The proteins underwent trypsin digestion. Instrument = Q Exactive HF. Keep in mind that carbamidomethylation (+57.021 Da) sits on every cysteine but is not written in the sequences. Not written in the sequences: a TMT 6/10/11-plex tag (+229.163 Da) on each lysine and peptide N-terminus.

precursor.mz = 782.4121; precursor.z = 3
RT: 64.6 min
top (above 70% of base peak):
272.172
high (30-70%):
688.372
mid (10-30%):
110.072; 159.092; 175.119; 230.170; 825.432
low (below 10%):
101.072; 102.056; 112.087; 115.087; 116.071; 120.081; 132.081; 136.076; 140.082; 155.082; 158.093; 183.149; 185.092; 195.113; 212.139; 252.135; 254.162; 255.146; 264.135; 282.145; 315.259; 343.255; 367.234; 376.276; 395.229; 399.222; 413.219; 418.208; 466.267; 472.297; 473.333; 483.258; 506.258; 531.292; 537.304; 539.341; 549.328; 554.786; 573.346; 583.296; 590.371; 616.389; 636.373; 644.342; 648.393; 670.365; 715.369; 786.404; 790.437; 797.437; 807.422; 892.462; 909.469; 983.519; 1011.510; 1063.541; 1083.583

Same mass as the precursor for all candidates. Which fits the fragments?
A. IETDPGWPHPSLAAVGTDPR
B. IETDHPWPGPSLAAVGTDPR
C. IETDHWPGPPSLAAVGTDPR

Answer: C
In terms of matched b and y ions, the counts are 10 for A, 13 for B and 16 for C.

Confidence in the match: high
Fragment annotation:
ion	m/z
y(2)	272.17
b(4)	688.37
imm. W	159.09
imm. H	110.07
y(1)	175.12
tag ion	230.17
b(5)	825.43
b(5)²⁺	413.22
a(5)	797.44
int PG	155.08
y(2)-NH3	255.15
b(2)	472.30
b(1)	343.26
b(6)²⁺	506.26
a(1)	315.26
y(1)-NH3	158.09
y(2)-H2O	254.16
a(6)	983.52
int PPSLA	466.27
b(3)	573.35
b(6)	1011.51
b(7)²⁺	554.79
int PPS	282.15
y(11)	1083.58
int PPSLAA	537.30
int PPSL	395.23
imm. R-NH3	112.09
y(5)-H2O²⁺	264.14
int PP	195.11
int PGP	252.14
b(8)²⁺	583.30
imm. E	102.06
y(8)	786.40
int PS	185.09
y(7)	715.37
b(4)-H2O	670.37
b(5)-H2O	807.42
y(6)	644.34